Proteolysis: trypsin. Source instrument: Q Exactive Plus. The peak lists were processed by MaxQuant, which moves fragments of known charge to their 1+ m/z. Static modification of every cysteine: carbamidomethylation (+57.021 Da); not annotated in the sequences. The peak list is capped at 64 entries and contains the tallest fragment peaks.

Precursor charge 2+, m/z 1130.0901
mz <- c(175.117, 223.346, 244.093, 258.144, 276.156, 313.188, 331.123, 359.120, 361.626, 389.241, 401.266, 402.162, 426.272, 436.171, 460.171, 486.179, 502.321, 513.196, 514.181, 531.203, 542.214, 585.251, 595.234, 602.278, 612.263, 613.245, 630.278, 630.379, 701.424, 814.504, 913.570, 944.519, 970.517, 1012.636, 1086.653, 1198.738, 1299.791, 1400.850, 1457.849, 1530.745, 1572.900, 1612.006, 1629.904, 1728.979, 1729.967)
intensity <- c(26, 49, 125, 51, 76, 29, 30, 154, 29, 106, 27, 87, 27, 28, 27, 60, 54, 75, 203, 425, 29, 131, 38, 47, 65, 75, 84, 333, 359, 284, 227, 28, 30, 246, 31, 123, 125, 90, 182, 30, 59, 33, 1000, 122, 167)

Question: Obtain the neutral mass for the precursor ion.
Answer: 2258.166 Da, found by subtracting 1.00728 from the m/z and multiplying the difference by 2.

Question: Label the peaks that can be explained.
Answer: 276.16 = y2, 389.24 = y3, 502.32 = y4, 630.38 = y6, 701.42 = y7, 814.50 = y8, 913.57 = y9, 1012.64 = y10, 1198.74 = y12, 1299.79 = y13, 1400.85 = y14, 1457.85 = y15, 1572.90 = y16, 1629.90 = y17, 1728.98 = y18, 402.16 = b4, 531.20 = b5, 630.28 = b6, 258.14 = y2-H2O, 513.20 = b5-H2O, 514.18 = b5-NH3, 612.26 = b6-H2O, 613.25 = b6-NH3, 602.28 = a6, 244.09 = internal-NE, 313.19 = internal-LAGA, 331.12 = internal-TDN, 359.12 = internal-DNE, 460.17 = internal-TDNE

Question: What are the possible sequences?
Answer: ATDNEVGDGTTSVVVLAGALIEK
Confidence: very high, 99%

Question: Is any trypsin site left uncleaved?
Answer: None.

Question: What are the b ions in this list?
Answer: b4, b5 and b6.

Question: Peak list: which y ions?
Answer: y2, y3, y4, y6, y7, y8, y9, y10, y12, y13, y14, y15, y16, y17 and y18.